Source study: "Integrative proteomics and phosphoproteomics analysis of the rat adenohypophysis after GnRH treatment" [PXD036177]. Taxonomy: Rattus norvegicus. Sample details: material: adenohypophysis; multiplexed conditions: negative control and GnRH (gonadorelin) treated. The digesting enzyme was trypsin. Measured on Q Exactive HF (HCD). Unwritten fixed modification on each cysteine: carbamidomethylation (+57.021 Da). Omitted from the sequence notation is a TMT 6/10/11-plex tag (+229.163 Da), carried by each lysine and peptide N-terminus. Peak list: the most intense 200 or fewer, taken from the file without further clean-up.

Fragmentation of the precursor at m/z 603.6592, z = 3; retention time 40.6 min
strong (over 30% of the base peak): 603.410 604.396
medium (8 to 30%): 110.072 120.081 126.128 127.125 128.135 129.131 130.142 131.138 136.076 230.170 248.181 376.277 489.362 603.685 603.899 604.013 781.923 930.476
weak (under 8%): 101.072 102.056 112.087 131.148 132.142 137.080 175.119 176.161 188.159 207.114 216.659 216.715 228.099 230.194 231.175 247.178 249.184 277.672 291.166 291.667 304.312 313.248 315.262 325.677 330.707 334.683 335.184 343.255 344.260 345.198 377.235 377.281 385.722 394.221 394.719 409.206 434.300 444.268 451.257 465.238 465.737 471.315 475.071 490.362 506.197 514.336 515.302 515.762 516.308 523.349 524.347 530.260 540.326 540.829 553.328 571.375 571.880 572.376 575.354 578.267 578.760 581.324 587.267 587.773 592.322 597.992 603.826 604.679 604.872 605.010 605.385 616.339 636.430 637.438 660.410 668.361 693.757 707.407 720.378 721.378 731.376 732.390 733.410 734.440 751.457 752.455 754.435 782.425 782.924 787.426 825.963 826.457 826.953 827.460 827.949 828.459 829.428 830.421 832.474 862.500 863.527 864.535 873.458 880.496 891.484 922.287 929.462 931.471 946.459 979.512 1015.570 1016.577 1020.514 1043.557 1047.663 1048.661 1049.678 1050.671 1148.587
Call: DVHSFNEDFLK
Chance of being right: 0.99
Molecular formula: C77[13C]8H127N17[15N]2O24 | Calculated mass: 1807.9510 Da | Error: +2.6 ppm | Intensity explained: 37% | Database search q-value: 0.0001 | Protein: RCG36843 (Naa16, A6HTY9) | Position in protein: 745-755 | Taxon: Rattus norvegicus | Neutral mass: 1807.956 Da | Order not fixed by the main ion series: F5-N6
Assignments:
102.06: imm. E
110.07: imm. H
120.08: imm. F
126.13: tag reporter
127.13: tag reporter
128.14: tag reporter
129.13: tag reporter
130.14: tag reporter
131.14: tag reporter
131.15: tag reporter
132.14: tag reporter M+1
230.17: whole tag
231.18: whole tag M+1
291.17: b3++
291.67: b3++ M+1
325.68: b4-H2O++
334.68: b4++
335.18: b4++ M+1
345.20: b1
376.28: y1
377.28: y1 M+1
444.27: b2
465.24: b6++
465.74: b6++ M+1
489.36: y2
490.36: y2 M+1
553.33: a3
578.27: b8-H2O++
578.76: b8-NH3++
581.32: b3
587.27: b8++
587.77: b8++ M+1
636.43: y3
637.44: y3 M+1
668.36: b4
751.46: y4
752.46: y4 M+1
862.50: y5-H2O
880.50: y5
929.46: b6